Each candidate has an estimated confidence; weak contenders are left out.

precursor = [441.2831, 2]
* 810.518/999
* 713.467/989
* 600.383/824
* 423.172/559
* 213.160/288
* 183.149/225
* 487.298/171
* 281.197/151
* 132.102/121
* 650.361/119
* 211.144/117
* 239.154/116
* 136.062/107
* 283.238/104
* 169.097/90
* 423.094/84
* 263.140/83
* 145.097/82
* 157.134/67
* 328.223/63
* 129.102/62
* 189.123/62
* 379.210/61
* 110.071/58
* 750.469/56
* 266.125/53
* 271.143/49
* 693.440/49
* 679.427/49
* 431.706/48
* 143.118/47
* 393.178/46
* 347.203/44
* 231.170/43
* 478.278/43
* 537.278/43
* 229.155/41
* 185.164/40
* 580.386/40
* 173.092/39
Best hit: APILRAAGL, almost certain
Mods: none; Formula: C40H72N12O10; Calculated mass: 880.5494 Da; Mass error: +2.5 ppm; Backbone bonds with an ion: 6 of 8; Protein match: Decreased expression in renal and prostate cancer protein (DERPC, P0CG12); Protein positions: 276-284
Fragment annotation:
ion	m/z
y8+	810.518
y7+	713.467
y6+	600.383
internal PI-CO	183.149
y5+	487.298
y1+	132.102
internal PI	211.144
b2+	169.097
y2+	189.123
b8+	750.469
b7+	693.440

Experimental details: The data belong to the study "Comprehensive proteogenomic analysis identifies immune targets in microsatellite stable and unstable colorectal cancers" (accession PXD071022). Sample from Homo sapiens. Sample conditions: material: primary tumor tissue (colon); clinical group: colorectal adenocarcinoma; extract: HLA class I peptides (W6/32 immunoprecipitation). These peptides were analyzed without prior protease digestion. These spectra were measured on Orbitrap Ascend.